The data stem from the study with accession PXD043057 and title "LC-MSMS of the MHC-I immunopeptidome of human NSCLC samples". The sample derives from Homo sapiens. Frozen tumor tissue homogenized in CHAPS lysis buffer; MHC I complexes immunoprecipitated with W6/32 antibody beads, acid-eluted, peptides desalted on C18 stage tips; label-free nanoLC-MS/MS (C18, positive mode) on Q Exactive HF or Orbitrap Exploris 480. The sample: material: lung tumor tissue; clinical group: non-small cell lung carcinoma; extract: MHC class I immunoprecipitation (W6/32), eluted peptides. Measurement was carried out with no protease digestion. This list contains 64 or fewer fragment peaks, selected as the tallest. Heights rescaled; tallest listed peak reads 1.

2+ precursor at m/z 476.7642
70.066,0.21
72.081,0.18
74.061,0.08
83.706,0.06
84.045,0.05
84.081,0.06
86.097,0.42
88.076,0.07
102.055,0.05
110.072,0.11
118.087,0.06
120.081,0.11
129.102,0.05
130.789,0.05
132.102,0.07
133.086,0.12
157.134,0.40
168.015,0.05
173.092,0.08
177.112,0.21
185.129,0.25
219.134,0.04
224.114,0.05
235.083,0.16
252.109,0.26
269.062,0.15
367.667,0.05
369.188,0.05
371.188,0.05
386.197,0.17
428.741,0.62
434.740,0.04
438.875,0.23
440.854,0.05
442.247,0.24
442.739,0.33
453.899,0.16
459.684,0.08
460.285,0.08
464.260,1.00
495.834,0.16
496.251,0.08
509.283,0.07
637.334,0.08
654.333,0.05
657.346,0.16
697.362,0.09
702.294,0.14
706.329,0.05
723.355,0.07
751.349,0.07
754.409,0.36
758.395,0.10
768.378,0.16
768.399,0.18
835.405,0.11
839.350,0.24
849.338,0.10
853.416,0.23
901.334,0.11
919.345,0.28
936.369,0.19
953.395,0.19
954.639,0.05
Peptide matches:
#1 ALASIQNHV 95%
PTMs: none; Monoisotopic mass: 951.5138 Da; Mass error: +0.1 ppm; Cleavages seen: 4 of 8; Protein match: EF-hand domain-containing protein 1 (EFHC1, Q5JVL4); Residues: 527-535; Species: Homo sapiens; Precursor neutral mass: 951.514 Da; Order taken from the database: A1-L2, S4-Q6, N7-H8
Peak identities:
118.087	y1+
369.188	y3+
697.362	y6+
768.399	y7+
185.129	b2+
157.134	a2+
72.081	immonium V
84.045	immonium Q-NH3
86.097	immonium L/I
110.072	immonium H